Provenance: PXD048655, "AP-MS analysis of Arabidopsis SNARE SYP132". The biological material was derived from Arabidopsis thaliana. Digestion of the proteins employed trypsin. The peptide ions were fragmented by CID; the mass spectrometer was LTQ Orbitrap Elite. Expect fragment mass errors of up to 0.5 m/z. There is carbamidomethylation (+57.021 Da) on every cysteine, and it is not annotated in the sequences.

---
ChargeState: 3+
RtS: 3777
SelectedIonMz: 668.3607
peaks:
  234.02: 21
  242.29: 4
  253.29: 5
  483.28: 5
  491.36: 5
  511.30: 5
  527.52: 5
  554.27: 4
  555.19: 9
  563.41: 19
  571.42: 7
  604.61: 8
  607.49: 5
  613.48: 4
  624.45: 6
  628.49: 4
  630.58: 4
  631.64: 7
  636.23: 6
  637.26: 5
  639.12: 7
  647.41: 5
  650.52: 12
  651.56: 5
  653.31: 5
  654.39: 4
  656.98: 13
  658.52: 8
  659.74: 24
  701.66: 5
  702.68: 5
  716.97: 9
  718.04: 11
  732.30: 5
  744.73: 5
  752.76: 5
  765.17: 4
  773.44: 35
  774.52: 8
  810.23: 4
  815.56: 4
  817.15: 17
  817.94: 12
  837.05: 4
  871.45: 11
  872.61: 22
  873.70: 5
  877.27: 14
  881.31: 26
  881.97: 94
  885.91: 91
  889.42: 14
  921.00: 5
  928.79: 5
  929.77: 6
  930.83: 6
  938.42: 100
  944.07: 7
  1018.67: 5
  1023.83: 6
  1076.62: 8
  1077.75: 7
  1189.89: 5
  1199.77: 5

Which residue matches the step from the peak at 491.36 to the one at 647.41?
The difference is 156.05, which corresponds to arginine (R), residue mass 156.10.

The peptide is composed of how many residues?
Peptide length = 18 residues.

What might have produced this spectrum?
KIESLTAEIEELRGAESK - 99%

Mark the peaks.
234.02 y2, 242.29 b2, 491.36 y5, 554.27 b5-NH3, 571.42 b5, 647.41 y6, 716.97 y13 2+, 773.44 y14 2+, 817.15 y15 2+, 871.45 y8-H2O, 872.61 b8 or y16-H2O 2+, 881.31 y16 2+, 885.91 b16 2+, 889.42 y8, 938.42 y17 2+, 1018.67 y9